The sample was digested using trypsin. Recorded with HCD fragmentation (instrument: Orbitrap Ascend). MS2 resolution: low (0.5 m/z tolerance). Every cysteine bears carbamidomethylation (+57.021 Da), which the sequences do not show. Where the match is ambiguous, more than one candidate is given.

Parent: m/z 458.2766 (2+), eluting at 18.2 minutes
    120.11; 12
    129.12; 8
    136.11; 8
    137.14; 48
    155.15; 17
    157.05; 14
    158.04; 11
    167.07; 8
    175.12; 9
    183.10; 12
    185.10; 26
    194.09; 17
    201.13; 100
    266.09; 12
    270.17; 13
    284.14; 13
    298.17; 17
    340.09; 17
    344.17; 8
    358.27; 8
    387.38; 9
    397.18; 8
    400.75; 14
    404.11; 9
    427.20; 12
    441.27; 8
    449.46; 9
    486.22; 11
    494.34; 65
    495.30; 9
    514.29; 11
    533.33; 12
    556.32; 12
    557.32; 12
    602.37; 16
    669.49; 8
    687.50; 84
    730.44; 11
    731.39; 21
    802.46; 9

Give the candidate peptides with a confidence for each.
* DIGK[Label:13C(6)15N(2)]PIEK[Label:13C(6)15N(2)]	very strong, 99%

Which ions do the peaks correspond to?
137.14: y1-18, 155.15: y1, 201.13: a2, 266.09: y2-18, 284.14: y2, 344.17: y6^2, 397.18: y3, 400.75: y7^2, 449.46: prec-18^2, 494.34: y4, 495.30: y4 M+1, 669.49: y6-18, 687.50: y6

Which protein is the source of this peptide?
Endothelial differentiation-related factor 1 (EDF1, O60869), residues 136 to 143.